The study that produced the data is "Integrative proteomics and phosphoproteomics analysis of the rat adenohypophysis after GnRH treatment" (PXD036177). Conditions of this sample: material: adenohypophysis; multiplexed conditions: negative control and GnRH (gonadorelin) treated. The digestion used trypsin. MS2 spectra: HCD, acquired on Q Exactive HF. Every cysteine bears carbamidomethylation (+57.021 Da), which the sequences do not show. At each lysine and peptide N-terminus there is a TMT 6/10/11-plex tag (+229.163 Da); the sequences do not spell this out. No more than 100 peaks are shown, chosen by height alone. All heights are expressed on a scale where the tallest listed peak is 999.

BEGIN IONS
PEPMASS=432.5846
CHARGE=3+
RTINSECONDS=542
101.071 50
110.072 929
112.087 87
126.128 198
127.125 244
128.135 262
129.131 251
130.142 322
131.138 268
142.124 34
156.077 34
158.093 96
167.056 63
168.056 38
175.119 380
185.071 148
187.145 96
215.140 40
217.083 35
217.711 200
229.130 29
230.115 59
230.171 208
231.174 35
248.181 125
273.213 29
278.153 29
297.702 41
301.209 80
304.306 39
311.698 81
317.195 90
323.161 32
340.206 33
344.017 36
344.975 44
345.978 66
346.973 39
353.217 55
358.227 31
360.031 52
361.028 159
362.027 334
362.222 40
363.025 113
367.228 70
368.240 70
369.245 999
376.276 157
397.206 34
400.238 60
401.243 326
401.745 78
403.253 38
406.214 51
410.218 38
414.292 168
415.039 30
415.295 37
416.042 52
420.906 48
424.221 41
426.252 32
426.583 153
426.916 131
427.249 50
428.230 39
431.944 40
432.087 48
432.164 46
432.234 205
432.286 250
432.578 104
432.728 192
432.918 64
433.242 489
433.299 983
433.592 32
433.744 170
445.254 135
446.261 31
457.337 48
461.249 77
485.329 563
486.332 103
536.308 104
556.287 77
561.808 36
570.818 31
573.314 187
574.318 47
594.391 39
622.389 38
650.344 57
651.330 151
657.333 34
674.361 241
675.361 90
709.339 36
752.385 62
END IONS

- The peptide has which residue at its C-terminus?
  R, arginine.

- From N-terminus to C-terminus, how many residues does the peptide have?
  Its length is 10 residues.

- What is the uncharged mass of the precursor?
  Neutral mass: 1294.732 Da; formula: (m/z − 1.00728) × 3.

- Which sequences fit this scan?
  * ALAHTQQAAR - 0.99

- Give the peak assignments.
  101.071 immonium Q, 110.072 immonium H, 112.087 immonium R-NH3, 126.128 reporter ion, 127.125 reporter ion, 128.135 reporter ion, 129.131 reporter ion, 130.142 reporter ion, 131.138 reporter ion, 158.093 y_1-NH3, 175.119 y_1, 229.130 y_2-NH3, 230.115 int TQ, 230.171 cleaved tag, 231.174 cleaved tag isotope, 273.213 a_1, 301.209 b_1, 311.698 b_4^2, 317.195 y_3, 353.217 b_5-H2O^2, 362.222 b_5^2, 397.206 y_7-H2O^2, 406.214 y_7^2, 414.292 b_2, 415.295 b_2 isotope, 426.252 b_6^2, 426.583 prec-H2O^3, 426.916 prec-H2O^3 isotope, 427.249 prec-H2O^3 2nd isotope, 428.230 y_4-NH3, 445.254 y_4, 446.261 y_4 isotope, 457.337 a_3, 485.329 b_3, 486.332 b_3 isotope, 556.287 y_5-NH3, 573.314 y_5, 574.318 y_5 isotope, 594.391 a_4, 622.389 b_4, 657.333 y_6-NH3, 674.361 y_6, 675.361 y_6 isotope

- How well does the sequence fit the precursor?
  We calculate m/z 432.5842, so the error is +0.8 ppm.

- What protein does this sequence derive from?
  Golgin subfamily A member 2 (Golga2, Q62839), residues 236 to 245.

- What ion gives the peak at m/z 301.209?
  The peak at m/z 301.209 is b_1: the first residue (A), charge 1+.